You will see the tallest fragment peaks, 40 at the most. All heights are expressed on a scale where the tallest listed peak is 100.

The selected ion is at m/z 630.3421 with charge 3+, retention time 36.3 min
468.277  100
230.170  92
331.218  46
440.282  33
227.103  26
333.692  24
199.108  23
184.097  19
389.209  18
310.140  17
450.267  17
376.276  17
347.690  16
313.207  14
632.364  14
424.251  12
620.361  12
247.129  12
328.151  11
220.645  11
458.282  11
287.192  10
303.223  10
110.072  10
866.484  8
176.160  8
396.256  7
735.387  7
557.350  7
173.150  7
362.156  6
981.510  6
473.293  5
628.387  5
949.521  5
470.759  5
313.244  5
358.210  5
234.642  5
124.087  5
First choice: [TMT6plex]-THPETLDK[Succinyl]FDK[TMT6plex] (0.90)
Modified residues: a TMT 6/10/11-plex tag on the N-terminus, succinylation on K8 and a TMT 6/10/11-plex tag on K11
Formula: C79[13C]8H135N17[15N]2O27
Calculated mass: 1887.9984 Da
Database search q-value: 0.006
Source protein: Myoglobin (Mb, P04247)
Residues: 36-46
Measured neutral mass: 1888.004 Da
Order taken from the database: P3-E4, T5-L6, K8-D10
Marked peaks:
* 110.072 = H immonium
* 199.108 = PE-28 internal
* 227.103 = PE internal
* 230.170 = whole tag
* 234.642 = b_2^2
* 303.223 = a_1
* 310.140 = PET-18 internal
* 328.151 = PET internal
* 331.218 = b_1
* 347.690 = b_4^2
* 376.276 = y_1
* 389.209 = b_5-18^2
* 440.282 = a_2
* 450.267 = b_2-18
* 468.277 = b_2
* 473.293 = y_2-18
* 620.361 = y_3-18
* 866.484 = y_4
* 981.510 = y_5

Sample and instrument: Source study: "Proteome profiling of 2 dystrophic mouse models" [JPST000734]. The material is from Mus musculus. Protease used: trypsin. Recorded with HCD fragmentation (instrument: Q Exactive).